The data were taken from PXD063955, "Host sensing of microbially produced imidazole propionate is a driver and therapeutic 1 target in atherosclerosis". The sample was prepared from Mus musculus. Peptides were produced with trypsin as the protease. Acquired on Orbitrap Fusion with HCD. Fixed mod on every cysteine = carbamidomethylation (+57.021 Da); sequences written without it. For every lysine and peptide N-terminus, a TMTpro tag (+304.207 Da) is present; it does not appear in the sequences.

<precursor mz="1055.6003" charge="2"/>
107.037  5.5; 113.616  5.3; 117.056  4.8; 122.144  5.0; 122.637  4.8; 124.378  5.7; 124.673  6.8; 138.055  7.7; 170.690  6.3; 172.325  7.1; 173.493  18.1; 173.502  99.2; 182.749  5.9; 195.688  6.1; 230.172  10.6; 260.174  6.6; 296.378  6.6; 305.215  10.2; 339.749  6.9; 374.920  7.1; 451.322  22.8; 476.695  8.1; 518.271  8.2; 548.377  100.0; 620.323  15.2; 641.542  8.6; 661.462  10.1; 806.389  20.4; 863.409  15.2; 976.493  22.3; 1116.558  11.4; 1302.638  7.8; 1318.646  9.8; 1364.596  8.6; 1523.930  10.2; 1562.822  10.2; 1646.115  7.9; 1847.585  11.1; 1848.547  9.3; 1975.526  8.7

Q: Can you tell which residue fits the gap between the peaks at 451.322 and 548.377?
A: Delta = 97.055; match: proline (P) (residue mass 97.053).

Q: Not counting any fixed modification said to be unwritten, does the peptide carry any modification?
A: No, none to report.

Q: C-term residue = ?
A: K (lysine).

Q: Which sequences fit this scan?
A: DAEGEGLSATTLLPK
Probability correct: 99%

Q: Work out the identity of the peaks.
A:
tag ion: 305.215
y1: 451.322
y2: 548.377
b3: 620.323
y3: 661.462
b5: 806.389
b6: 863.409
b7: 976.493
b9-H2O: 1116.558
b11-H2O: 1318.646
b13: 1562.822

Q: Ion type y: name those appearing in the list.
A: y1, y2 and y3.

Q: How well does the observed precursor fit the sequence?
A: Against the calculated m/z of 1055.5980, the error is +2.2 ppm.